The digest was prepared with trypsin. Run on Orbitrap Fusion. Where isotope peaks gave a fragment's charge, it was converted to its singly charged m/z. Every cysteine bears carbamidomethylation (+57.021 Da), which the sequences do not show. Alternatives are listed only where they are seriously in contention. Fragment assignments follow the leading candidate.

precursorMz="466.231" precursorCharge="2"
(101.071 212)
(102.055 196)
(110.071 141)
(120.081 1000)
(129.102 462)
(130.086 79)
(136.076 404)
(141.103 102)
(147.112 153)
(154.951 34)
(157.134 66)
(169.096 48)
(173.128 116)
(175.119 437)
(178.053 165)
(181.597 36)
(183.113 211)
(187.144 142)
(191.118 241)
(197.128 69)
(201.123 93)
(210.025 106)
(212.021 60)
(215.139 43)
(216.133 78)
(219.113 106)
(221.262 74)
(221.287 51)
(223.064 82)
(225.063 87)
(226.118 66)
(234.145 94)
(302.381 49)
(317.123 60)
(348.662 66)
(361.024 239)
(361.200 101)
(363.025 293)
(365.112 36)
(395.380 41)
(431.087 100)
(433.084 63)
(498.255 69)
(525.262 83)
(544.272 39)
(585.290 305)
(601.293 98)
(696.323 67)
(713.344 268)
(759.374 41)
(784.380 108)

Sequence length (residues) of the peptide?
7 residues.

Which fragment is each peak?
101.071	imm. Q
110.071	imm. H
120.081	imm. F
175.119	y(1)+
191.118	a(2)+
219.113	b(2)+
348.662	y(5)-NH3++
361.200	y(2)+
498.255	y(3)+
585.290	y(4)+
696.323	y(5)-NH3+
713.344	y(5)+
784.380	y(6)+

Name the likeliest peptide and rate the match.
FAQSHWR
Estimated probability: 0.99